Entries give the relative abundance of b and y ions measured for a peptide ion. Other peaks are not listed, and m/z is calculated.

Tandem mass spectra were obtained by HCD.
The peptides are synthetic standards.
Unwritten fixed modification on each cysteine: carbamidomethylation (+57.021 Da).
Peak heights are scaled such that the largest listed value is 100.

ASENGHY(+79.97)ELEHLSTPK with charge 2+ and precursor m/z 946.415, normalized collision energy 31
[147.113,9%] <y1>
[244.166,100%] <y2>
[345.213,37%] <y3>
[432.245,27%] <y4>
[545.329,30%] <y5>
[596.242,11%] <b6>
[674.254,56%] <b11^2+>
[682.388,27%] <y6>
[717.327,36%] <y11^2+>
[730.796,28%] <b12^2+>
[745.837,35%] <y12^2+>
[774.312,10%] <b13^2+>
[802.859,41%] <y13^2+>
[811.431,12%] <y7>
[910.896,24%] <y15^2+>
[968.315,20%] <b8>
[1053.557,10%] <y9>
[1081.399,9%] <b9>
[1210.441,47%] <b10>
[1296.587,23%] <y10>
[1347.500,31%] <b11>
[1460.584,13%] <b12>

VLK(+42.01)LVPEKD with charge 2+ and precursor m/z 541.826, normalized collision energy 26
[213.160,17%] <b2>
[262.140,13%] <y2>
[383.265,57%] <b3>
[391.182,2%] <y3>
[435.750,27%] <y7^2+>
[488.235,100%] <y4>
[492.292,23%] <y8^2+>
[496.349,29%] <b4>
[587.304,28%] <y5>
[595.418,23%] <b5>
[700.388,35%] <y6>
[821.513,3%] <b7>
[870.493,44%] <y7>
[983.577,5%] <y8>

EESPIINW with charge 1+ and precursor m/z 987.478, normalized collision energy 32
[259.092,21%] <b2>
[319.140,52%] <y2>
[346.124,30%] <b3>
[432.224,39%] <y3>
[443.177,70%] <b4>
[556.261,88%] <b5>
[642.361,100%] <y5>
[669.345,40%] <b6>

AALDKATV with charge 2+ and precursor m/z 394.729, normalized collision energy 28
[118.086,18%] <y1>
[143.081,72%] <b2>
[219.134,17%] <y2>
[323.692,22%] <y6^2+>
[371.193,4%] <b4>
[418.266,24%] <y4>
[499.287,18%] <b5>
[533.293,93%] <y5>
[570.325,10%] <b6>
[646.377,100%] <y6>
[671.372,7%] <b7>
[717.414,18%] <y7>

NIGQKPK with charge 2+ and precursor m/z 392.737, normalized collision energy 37
[147.113,17%] <y1>
[228.134,13%] <b2>
[244.166,96%] <y2>
[279.174,2%] <y5^2+>
[285.156,2%] <b3>
[335.716,2%] <y6^2+>
[372.261,32%] <y3>
[500.319,3%] <y4>
[541.309,2%] <b5>
[557.341,100%] <y5>
[670.425,6%] <y6>

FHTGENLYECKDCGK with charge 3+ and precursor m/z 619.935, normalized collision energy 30
[147.113,13%] <y1>
[204.134,4%] <y2>
[285.135,100%] <b2>
[364.165,27%] <y3>
[384.162,12%] <y6^2+>
[386.182,14%] <b3>
[448.684,4%] <y7^2+>
[479.192,18%] <y4>
[530.215,5%] <y8^2+>
[572.246,3%] <b5>
[607.287,16%] <y5>
[643.779,6%] <y10^2+>
[686.289,27%] <b6>
[708.300,4%] <y11^2+>
[736.811,24%] <y12^2+>
[767.317,27%] <y6>
[787.335,69%] <y13^2+>
[799.373,35%] <b7>
[856.346,4%] <b14^2+>
[896.360,39%] <y7>
[1059.423,30%] <y8>

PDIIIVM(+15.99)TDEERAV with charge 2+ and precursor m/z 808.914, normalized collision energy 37
[213.087,100%] <b2>
[326.171,83%] <b3>
[345.224,7%] <y3>
[439.255,23%] <b4>
[474.267,10%] <y4>
[552.339,4%] <b5>
[603.310,12%] <y5>
[718.337,6%] <y6>
[819.384,9%] <y7>
[966.420,8%] <y8>
[1065.488,11%] <y9>
[1178.572,9%] <y10>
[1291.656,3%] <y11>

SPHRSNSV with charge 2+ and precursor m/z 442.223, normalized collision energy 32
[118.086,11%] <y1>
[185.092,22%] <b2>
[205.118,14%] <y2>
[340.167,22%] <b6^2+>
[350.180,91%] <y6^2+>
[383.683,15%] <b7^2+>
[398.707,66%] <y7^2+>
[562.294,37%] <y5>
[679.327,11%] <b6>
[699.353,100%] <y6>
[766.359,9%] <b7>

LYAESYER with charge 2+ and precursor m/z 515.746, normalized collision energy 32
[175.119,7%] <y1>
[277.155,17%] <b2>
[348.192,3%] <b3>
[467.225,3%] <y3>
[554.257,20%] <y4>
[683.299,21%] <y5>
[754.337,100%] <y6>
[917.400,23%] <y7>